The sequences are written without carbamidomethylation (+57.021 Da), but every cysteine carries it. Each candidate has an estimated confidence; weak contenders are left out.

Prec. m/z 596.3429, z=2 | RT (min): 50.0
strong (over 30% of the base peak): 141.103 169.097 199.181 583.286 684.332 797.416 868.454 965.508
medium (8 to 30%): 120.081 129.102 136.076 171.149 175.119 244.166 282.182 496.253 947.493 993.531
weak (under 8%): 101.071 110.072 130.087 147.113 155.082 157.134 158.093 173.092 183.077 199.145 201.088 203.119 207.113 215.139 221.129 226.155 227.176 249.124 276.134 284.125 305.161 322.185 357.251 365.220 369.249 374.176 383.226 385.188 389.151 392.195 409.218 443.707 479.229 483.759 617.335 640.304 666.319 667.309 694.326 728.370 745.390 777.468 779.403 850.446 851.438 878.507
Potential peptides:
1. ILPALTSSSFR: 0.99
Modified residues: none
Chemical formula: C54H90N14O16
Monoisotopic mass: 1190.6659 Da
Intensity explained: 81%
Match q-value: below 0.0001
Protein match: AMP-dependent synthetase/ligase domain-containing protein (HMPREF9195_00215, A0AA87TH25)
Residues: 265-275
Stretches of unproven order: none
Annotation: 120.08 (Imm-F) | 141.10 (int PA-CO) | 158.09 (y1-NH3) | 169.10 (int PA) | 175.12 (y1) | 199.18 (a2) | 215.14 (int LT) | 227.18 (b2) | 282.18 (int LPA) | 305.16 (y2-NH3) | 322.19 (y2) | 392.20 (y3-NH3) | 409.22 (y3) | 479.23 (y4-NH3) | 496.25 (y4) | 583.29 (y5) | 666.32 (y6-H2O) | 667.31 (y6-NH3) | 684.33 (y6) | 779.40 (y7-H2O) | 797.42 (y7) | 850.45 (y8-H2O) | 868.45 (y8) | 947.49 (y9-H2O) | 965.51 (y9)

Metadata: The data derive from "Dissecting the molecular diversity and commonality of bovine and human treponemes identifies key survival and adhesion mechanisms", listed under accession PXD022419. Sample conditions: material: cell pellet. Peptides were generated by digestion with trypsin. What were the spectra measured on? Q Exactive.